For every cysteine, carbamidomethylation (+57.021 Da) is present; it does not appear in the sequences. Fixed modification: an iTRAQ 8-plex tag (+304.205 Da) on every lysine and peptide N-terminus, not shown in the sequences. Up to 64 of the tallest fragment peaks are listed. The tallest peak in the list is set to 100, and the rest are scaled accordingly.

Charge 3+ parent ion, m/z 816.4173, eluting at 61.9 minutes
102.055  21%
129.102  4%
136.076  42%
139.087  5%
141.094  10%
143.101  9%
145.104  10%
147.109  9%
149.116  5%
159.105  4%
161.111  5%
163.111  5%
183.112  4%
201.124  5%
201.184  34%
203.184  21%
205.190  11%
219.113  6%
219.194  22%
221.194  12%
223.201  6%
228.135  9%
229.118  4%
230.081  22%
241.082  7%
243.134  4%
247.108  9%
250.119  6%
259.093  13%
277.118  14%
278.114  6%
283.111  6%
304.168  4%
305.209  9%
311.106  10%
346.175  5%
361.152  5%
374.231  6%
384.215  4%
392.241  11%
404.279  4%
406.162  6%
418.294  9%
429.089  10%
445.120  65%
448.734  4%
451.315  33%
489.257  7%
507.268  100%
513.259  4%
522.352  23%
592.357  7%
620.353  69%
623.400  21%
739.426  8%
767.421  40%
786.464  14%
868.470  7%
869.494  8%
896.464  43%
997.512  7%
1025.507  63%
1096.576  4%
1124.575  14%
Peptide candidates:
1. SDIFEEVLNYM[Oxidation]YTAK, 90%
Mods: oxidation on M11
Monoisotopic mass: 2446.2551 Da
Mass error: -10.2 ppm
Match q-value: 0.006
From protein: Zinc finger and BTB domain-containing protein 14 (Zbtb14, F1LMU5)
Protein positions: 83-97
Order not fixed by the main ion series: L8-M11
Peak annotations:
m/z 102.055: imm. E
m/z 136.076: imm. Y
m/z 201.124: internal-DI-CO
m/z 228.135: internal-LN
m/z 229.118: internal-DI
m/z 241.082: internal-EE-H2O
m/z 250.119: internal-NY-CO
m/z 259.093: internal-EE
m/z 277.118: internal-FE
m/z 278.114: internal-NY
m/z 283.111: internal-YM[Oxidation]-CO
m/z 305.209: cleaved tag
m/z 311.106: internal-YM[Oxidation]
m/z 392.241: b1
m/z 406.162: internal-FEE
m/z 451.315: y1
m/z 489.257: b2-H2O
m/z 507.268: b2
m/z 522.352: y2
m/z 592.357: a3
m/z 620.353: b3
m/z 623.400: y3
m/z 739.426: a4
m/z 767.421: b4
m/z 786.464: y4
m/z 868.470: a5
m/z 869.494: y5-CH4SO
m/z 896.464: b5
m/z 997.512: a6
m/z 1025.507: b6
m/z 1096.576: a7
m/z 1124.575: b7

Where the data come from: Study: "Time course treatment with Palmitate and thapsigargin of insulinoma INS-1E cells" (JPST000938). The sample under study is from Rattus rattus. Conditions of this sample: material: INS-1E insulinoma cells; strain: INS-1E. The peptides result from digestion with trypsin. The fragmentation method was HCD, and the measurements were made on LTQ Orbitrap Velos.